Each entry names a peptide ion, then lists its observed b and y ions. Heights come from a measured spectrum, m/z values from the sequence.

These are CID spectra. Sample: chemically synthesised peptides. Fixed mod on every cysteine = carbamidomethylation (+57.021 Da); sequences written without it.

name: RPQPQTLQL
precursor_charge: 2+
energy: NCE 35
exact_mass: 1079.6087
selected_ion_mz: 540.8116
240.140: 0.01 <b4++>
254.161: 0.11 <b2+>
260.160: 0.10 <y2+>
304.169: 0.01 <b5++>
354.693: 0.04 <b6++>
373.245: 0.02 <y3+>
382.220: 0.12 <b3+>
411.235: 0.15 <b7++>
474.292: 0.03 <y4+>
475.264: 1.00 <b8++>
479.272: 0.01 <b4+>
602.351: 0.01 <y5+>
607.331: 0.06 <b5+>
699.404: 0.08 <y6+>
708.379: 0.11 <b6+>
821.463: 0.38 <b7+>
827.462: 0.06 <y7+>
924.515: 0.01 <y8+>
949.521: 0.05 <b8+>

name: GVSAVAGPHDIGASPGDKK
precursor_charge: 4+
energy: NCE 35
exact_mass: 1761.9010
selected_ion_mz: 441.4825
138.108: 0.01 <y2++>
147.113: 0.01 <y1+>
157.097: 0.03 <b2+>
182.108: 0.01 <y5+++>
211.118: 0.01 <y6+++>
224.132: 0.01 <y4++>
244.129: 0.01 <b3+>
253.805: 0.01 <y8+++>
272.658: 0.02 <y5++>
275.208: 0.01 <y2+>
291.499: 0.01 <y9+++>
315.166: 0.01 <b4+>
316.174: 0.01 <y6++>
329.842: 0.01 <y10+++>
351.693: 0.01 <y7++>
375.528: 0.01 <y11+++>
380.203: 0.01 <y8++>
390.235: 0.01 <y3+>
407.879: 0.01 <y12+++>
414.235: 0.01 <b5+>
426.886: 0.08 <y13+++>
446.220: 0.01 <b10++>
447.256: 0.01 <y4+>
450.565: 0.06 <y14+++>
483.588: 0.09 <y15+++>
485.272: 0.01 <b6+>
494.259: 0.01 <y10++>
507.267: 0.06 <y16+++>
536.278: 1.00 <y17+++>
539.606: 0.01 <b18+++>
542.293: 0.01 <b7+>
544.309: 0.01 <y5+>
562.788: 0.02 <y11++>
566.791: 0.01 <b13++>
569.300: 0.01 <y18+++>
610.307: 0.01 <b14++>
611.315: 0.01 <y12++>
631.341: 0.01 <y6+>
639.346: 0.01 <b8+>
639.826: 0.01 <y13++>
675.344: 0.02 <y14++>
687.344: 0.01 <b16++>
702.378: 0.01 <y7+>
724.878: 0.01 <y15++>
744.857: 0.01 <b17++>
759.400: 0.01 <y8+>
760.397: 0.01 <y16++>
776.405: 0.01 <b9+>
853.447: 0.01 <y18++>
987.511: 0.01 <y10+>
1004.516: 0.01 <b11+>
1061.537: 0.01 <b12+>
1132.575: 0.01 <b13+>
1219.607: 0.01 <b14+>
1221.622: 0.01 <y12+>

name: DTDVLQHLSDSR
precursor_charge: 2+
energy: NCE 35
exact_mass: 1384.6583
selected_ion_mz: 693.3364
217.082: 0.01 <b2+>
262.151: 0.66 <y2+>
332.109: 0.16 <b3+>
357.680: 0.01 <y6++>
377.178: 0.04 <y3+>
405.193: 0.01 <b7++>
421.709: 0.01 <y7++>
431.177: 0.15 <b4+>
461.735: 0.01 <b8++>
464.210: 0.21 <y4+>
478.251: 0.05 <y8++>
505.251: 0.01 <b9++>
527.786: 0.19 <y9++>
544.261: 0.14 <b5+>
562.765: 0.01 <b10++>
577.294: 0.25 <y5+>
585.299: 0.13 <y10++>
606.281: 0.01 <b11++>
635.823: 0.39 <y11++>
672.320: 0.08 <b6+>
714.353: 0.59 <y6+>
809.379: 0.18 <b7+>
842.411: 0.44 <y7+>
922.463: 0.25 <b8+>
955.496: 0.39 <y8+>
1009.495: 0.11 <b9+>
1054.564: 0.03 <y9+>
1124.522: 1.00 <b10+>
1169.591: 0.03 <y10+>
1211.554: 0.02 <b11+>

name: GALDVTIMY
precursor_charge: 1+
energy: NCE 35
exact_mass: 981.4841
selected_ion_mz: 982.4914
313.122: 0.02 <y2+>
357.177: 0.02 <b4+>
426.206: 0.02 <y3+>
456.245: 0.08 <b5+>
527.253: 0.06 <y4+>
557.293: 0.13 <b6+>
626.322: 0.03 <y5+>
670.377: 0.68 <b7+>
741.349: 0.02 <y6+>
801.417: 1.00 <b8+>
854.433: 0.03 <y7+>
925.470: 0.01 <y8+>

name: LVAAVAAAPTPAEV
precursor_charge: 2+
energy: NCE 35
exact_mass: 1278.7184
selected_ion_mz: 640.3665
213.160: 0.01 <b2+>
247.129: 0.02 <y2+>
284.197: 0.01 <b3+>
318.166: 0.01 <y3+>
355.234: 0.08 <b4+>
415.219: 0.17 <y4+>
454.302: 0.28 <b5+>
516.266: 0.02 <y5+>
525.340: 0.12 <b6+>
596.377: 1.00 <b7+>
613.319: 0.40 <y6+>
667.414: 0.32 <b8+>
684.356: 1.00 <y7+>
755.393: 0.08 <y8+>
764.466: 0.01 <b9+>
826.430: 0.32 <y9+>
865.514: 0.21 <b10+>
925.499: 0.04 <y10+>
962.567: 0.01 <b11+>
996.536: 0.01 <y11+>
1033.604: 0.06 <b12+>
1067.573: 0.01 <y12+>
1162.647: 0.05 <b13+>
1166.642: 0.01 <y13+>

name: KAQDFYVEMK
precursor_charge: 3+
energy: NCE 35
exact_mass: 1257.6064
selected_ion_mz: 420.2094
147.113: 0.10 <y1+>
164.603: 0.01 <b3++>
200.139: 0.04 <b2+>
204.102: 0.03 <y3++>
222.116: 0.03 <b4++>
253.636: 0.29 <y4++>
278.153: 0.08 <y2+>
295.650: 0.32 <b5++>
328.198: 0.07 <b3+>
335.167: 0.39 <y5++>
377.182: 0.56 <b6++>
407.196: 0.39 <y3+>
443.225: 0.40 <b4+>
466.215: 0.07 <y7++>
491.237: 0.11 <b8++>
506.264: 1.00 <y4+>
530.244: 0.13 <y8++>
556.758: 0.13 <b9++>
565.763: 0.09 <y9++>
590.293: 0.63 <b5+>
669.328: 0.78 <y5+>
753.357: 0.24 <b6+>
816.396: 0.01 <y6+>
852.425: 0.01 <b7+>
981.468: 0.01 <b8+>

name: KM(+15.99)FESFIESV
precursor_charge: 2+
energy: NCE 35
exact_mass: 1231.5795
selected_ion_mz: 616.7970
205.118: 0.22 <y2+>
276.138: 0.01 <b2+>
320.144: 0.01 <b5++>
334.161: 0.15 <y3+>
393.678: 0.01 <b6++>
423.206: 0.02 <b3+>
447.245: 0.07 <y4+>
450.220: 0.09 <b7++>
514.742: 0.34 <b8++>
552.249: 0.13 <b4+>
558.258: 1.00 <b9++>
594.313: 0.11 <y5+>
639.281: 0.08 <b5+>
681.345: 0.07 <y6+>
786.349: 0.25 <b6+>
810.388: 0.01 <y7+>
899.433: 0.61 <b7+>
957.456: 0.02 <y8+>
1028.476: 0.65 <b8+>
1104.492: 0.01 <y9+>
1115.508: 0.06 <b9+>

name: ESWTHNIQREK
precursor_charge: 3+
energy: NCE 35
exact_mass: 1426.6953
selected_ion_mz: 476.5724
147.113: 0.05 <y1+>
216.632: 0.01 <y3++>
217.082: 0.04 <b2+>
276.155: 0.01 <y2+>
280.661: 0.03 <y4++>
321.138: 0.01 <b5++>
337.203: 0.10 <y5++>
378.159: 0.01 <b6++>
394.225: 0.27 <y6++>
403.161: 0.10 <b3+>
432.257: 0.08 <y3+>
434.701: 0.03 <b7++>
462.754: 0.55 <y7++>
498.730: 0.01 <b8++>
513.278: 0.84 <y8++>
560.315: 0.18 <y4+>
576.781: 0.03 <b9++>
606.318: 1.00 <y9++>
641.268: 0.50 <b5+>
641.302: 0.50 <b10++>
649.834: 0.25 <y10++>
673.399: 0.02 <y5+>
755.311: 0.01 <b6+>
787.442: 0.02 <y6+>
868.395: 0.01 <b7+>
924.501: 0.01 <y7+>
996.453: 0.01 <b8+>